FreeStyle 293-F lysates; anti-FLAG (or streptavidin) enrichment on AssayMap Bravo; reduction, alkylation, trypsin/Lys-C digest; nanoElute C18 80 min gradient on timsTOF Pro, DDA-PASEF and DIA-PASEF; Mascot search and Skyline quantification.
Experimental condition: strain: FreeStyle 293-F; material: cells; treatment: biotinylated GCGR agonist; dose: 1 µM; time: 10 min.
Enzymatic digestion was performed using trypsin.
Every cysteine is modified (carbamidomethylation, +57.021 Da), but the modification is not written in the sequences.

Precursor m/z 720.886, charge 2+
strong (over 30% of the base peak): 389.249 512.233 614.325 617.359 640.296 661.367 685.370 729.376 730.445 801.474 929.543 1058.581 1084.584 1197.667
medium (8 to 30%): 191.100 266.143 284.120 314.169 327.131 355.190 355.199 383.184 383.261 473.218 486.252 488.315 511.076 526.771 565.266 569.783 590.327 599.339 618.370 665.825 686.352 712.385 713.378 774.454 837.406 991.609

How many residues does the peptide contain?
It contains 13 residues.

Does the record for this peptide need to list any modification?
No, nothing to report.

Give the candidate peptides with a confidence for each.
APDVEQAIEVLTR [confident]

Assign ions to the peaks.
284.120 b3, 314.169 internal AIE, 389.249 y3, 488.315 y4, 512.233 b5, 599.339 y5-18, 617.359 y5, 640.296 b6, 685.370 y12^2, 712.385 precursor-17^2, 730.445 y6, 801.474 y7, 929.543 y8, 1058.581 y9

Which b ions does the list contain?
b3, b5 and b6.

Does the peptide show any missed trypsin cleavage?
Missed cleavages: none.